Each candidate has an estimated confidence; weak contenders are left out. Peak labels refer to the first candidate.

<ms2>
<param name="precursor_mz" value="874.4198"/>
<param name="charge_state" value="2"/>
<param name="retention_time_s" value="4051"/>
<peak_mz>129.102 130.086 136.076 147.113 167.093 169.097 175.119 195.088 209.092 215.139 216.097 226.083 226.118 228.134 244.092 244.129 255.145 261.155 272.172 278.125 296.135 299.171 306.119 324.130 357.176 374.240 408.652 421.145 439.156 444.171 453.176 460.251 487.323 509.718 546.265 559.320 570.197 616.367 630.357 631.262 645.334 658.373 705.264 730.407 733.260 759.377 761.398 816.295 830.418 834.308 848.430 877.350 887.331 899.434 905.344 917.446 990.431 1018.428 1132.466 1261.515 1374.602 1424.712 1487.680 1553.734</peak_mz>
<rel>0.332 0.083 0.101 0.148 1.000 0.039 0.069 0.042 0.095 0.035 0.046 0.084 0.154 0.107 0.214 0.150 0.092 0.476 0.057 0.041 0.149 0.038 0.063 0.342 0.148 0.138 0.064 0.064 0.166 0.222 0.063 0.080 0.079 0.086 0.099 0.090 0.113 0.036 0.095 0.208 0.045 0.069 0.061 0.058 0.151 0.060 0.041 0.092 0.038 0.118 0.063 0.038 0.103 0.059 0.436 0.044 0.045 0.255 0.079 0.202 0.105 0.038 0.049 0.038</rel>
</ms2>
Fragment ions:
147.113 → y1
261.155 → y2
374.240 → y3
487.323 → y4
616.367 → y5
730.407 → y6
1424.712 → y12
324.130 → b2
439.156 → b3
570.197 → b4
733.260 → b5
834.308 → b6
905.344 → b7
453.176 → b7(2+)
1018.428 → b8
509.718 → b8(2+)
1132.466 → b9
1261.515 → b10
631.262 → b10(2+)
1374.602 → b11
1487.680 → b12
129.102 → y1-H2O
130.086 → y1-NH3
244.129 → y2-NH3
306.119 → b2-H2O
421.145 → b3-H2O
816.295 → b6-H2O
887.331 → b7-H2O
444.171 → b7-H2O(2+)
167.093 → a1
296.135 → a2
705.264 → a5
877.350 → a7
990.431 → a8
216.097 → int NE-CO
226.083 → int NE-H2O
228.134 → int IN
244.092 → int NE
299.171 → int AIN
357.176 → int INE
136.076 → imm. Y
Match: H[Carbamidomethyl]EDMYTAINELINK (likely); alternatively [Carbamidomethyl]-HEDMYTAINELINK (unlikely)
Species: Escherichia coli
Observed mass: 1746.825 Da

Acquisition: This sample is of Escherichia coli origin. Proteins were subjected to digestion with trypsin. The fragmentation method was HCD, and the measurements were made on Q Exactive.